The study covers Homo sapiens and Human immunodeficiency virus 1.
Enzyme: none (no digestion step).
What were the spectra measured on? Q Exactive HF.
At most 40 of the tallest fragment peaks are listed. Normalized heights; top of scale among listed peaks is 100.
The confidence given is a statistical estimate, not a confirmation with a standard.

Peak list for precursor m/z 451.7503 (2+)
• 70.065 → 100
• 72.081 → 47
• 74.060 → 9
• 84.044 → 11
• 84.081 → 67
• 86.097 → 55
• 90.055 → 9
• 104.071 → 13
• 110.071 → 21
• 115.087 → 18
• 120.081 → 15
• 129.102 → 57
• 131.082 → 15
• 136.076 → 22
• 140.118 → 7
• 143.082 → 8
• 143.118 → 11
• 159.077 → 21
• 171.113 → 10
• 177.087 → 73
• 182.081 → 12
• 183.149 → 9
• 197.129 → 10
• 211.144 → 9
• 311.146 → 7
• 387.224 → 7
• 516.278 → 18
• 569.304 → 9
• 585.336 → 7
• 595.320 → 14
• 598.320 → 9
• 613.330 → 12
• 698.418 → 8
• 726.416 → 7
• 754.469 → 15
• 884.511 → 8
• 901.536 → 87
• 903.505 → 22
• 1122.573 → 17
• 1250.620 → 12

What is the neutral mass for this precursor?
Multiplying (m/z − 1.00728) by 2 gives a neutral mass of 901.486 Da.

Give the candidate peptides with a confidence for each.
  SAKQTPLSA (99%)

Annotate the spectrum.
70.065  P immonium
74.060  T immonium
84.044  Q-NH3 immonium
84.081  K-NH3 immonium
86.097  L/I immonium
90.055  y_1
131.082  a_2
159.077  b_2
177.087  y_2
387.224  y_4
516.278  b_5
585.336  a_6
595.320  b_6-H2O
598.320  y_6-H2O
613.330  b_6
698.418  a_7
726.416  b_7

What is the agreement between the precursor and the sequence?
The m/z should be 451.7507 in theory, so the error is -0.9 ppm.

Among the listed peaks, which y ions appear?
y1, y2 and y4.

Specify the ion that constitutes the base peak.
The ion observed at m/z 70.065 is P immonium. It represents the immonium ion of proline.

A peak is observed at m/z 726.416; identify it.
The peak at m/z 726.416 comes from b_7, that is, the first 7 residues (SAKQTPL), charge 1+.